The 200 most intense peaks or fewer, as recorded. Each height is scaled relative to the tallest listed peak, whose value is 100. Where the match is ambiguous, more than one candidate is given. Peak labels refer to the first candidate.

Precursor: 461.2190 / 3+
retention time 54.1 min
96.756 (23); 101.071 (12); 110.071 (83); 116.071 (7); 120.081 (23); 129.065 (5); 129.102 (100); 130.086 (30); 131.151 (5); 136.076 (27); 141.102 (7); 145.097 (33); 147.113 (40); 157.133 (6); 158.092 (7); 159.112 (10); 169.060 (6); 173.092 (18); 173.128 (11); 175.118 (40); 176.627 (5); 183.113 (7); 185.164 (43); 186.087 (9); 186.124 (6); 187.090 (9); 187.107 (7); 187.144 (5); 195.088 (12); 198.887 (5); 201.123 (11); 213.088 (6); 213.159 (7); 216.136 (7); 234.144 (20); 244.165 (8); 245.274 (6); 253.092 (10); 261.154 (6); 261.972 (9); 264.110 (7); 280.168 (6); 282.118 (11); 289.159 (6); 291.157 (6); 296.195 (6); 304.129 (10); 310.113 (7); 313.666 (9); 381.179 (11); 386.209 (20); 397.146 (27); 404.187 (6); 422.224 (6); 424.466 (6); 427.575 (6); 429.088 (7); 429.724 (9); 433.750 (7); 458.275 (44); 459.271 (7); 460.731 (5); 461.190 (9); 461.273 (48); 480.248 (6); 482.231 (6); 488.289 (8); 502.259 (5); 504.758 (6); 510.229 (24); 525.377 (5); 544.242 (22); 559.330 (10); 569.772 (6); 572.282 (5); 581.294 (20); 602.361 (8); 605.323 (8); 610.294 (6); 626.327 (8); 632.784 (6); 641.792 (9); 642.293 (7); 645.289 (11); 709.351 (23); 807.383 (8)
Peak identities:
  101.071 imm(Q)
  110.071 imm(H)
  129.102 y1-H2O+
  130.086 y1-NH3+
  136.076 imm(Y)
  147.113 y1+
  159.112 a2+
  187.107 b2+
  216.136 a3+
  234.144 y2+
  264.110 y4-NH3++
  282.118 internal SGH
  310.113 internal GHD
  381.179 y3+
  397.146 internal SGHD
  480.248 y4-CH4SO+
  544.242 y4+
  581.294 y5-CH4SO+
  632.784 y11-H2O++
  641.792 y11++
  642.293 y11++ 13C
  645.289 y5+
  709.351 y6-CH4SO+
Candidate: VSGHDLQTYM[Oxidation]SK
Conf.: 0.99
Could also be: none close
Mods: oxidation on M10
Monoisotopic mass: 1380.6344 Da
Mass error: +0.6 ppm
Bond coverage: 7 of 11
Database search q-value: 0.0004
From protein: V-type proton ATPase subunit C (TRIADDRAFT_19844, B3RKI5)
Location: 96-107
Residues the ladder does not order: G3-Q7

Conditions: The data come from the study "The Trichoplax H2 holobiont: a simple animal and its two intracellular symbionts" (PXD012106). The sample under study is from Trichoplax sp. H2. Sample conditions: material: whole animals. The digesting enzyme was trypsin. The spectra come from Q Exactive, and fragmentation was by HCD.